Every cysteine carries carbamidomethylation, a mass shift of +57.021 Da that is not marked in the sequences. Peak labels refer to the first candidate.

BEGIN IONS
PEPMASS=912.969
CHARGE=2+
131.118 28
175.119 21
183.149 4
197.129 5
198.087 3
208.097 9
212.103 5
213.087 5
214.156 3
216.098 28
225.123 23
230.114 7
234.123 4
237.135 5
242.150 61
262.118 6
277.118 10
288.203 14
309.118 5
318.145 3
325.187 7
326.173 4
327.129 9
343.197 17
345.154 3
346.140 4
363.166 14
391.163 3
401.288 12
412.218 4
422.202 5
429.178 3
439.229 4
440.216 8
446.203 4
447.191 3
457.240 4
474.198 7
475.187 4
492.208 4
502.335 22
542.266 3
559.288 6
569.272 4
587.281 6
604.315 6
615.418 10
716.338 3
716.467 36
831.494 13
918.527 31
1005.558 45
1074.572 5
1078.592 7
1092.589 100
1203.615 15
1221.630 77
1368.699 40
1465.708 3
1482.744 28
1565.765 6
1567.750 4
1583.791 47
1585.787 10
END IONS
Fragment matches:
175.119 → y1 +R
288.203 → y2 +L
401.288 → y3 +L
502.335 → y4 +T
615.418 → y5 +L
716.467 → y6 +T
831.494 → y7 +D
918.527 → y8 +S
1005.558 → y9 +S
1092.589 → y10 +S
1221.630 → y11 +E
1368.699 → y12 +F
1482.744 → y13 +N
1583.791 → y14 +T
242.150 → b2 +LQ
343.197 → b3 +T
457.240 → b4 +N
604.315 → b5 +F
1074.572 → y10-H2O
1203.615 → y11-H2O
1465.708 → y13-NH3
225.123 → b2-NH3
325.187 → b3-H2O
326.173 → b3-NH3
439.229 → b4-H2O
440.216 → b4-NH3
587.281 → b5-NH3
214.156 → a2
198.087 → internal TN-H2O
212.103 → internal QT-H2O
216.098 → internal TN
230.114 → internal QT
234.123 → internal NF-CO
262.118 → internal NF
277.118 → internal FE
345.154 → internal TNF-H2O
363.166 → internal TNF
391.163 → internal NFE
492.208 → internal TNFE
Best hit: LQTNFESSSDTLTLLR (high)
Matched intensity: 84% | Backbone bonds with an ion: 14 of 15 | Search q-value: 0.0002 | Neutral mass: 1823.923 Da

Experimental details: Organism(s): Verticillium dahliae JR2. The study examines how the transcription factor Vta3 of the tomato wilt fungus Verticillium dahliae controls virulence genes and the regulator Mtf1. For proteomics, GFP-Trap pull-downs from the wild type, a free-GFP strain and a Vta3-GFP strain tested whether Mtf1 co-purifies with Vta3. Sample details: strain: JR2; material: mycelium; medium: potato dextrose medium; time: 5 days growth; extract: GFP-Trap pull-down eluate. Proteolytic enzyme: trypsin. Spectra from Q Exactive HF. Multiply charged fragments may be listed at their singly charged m/z, since the data were charge-deconvoluted.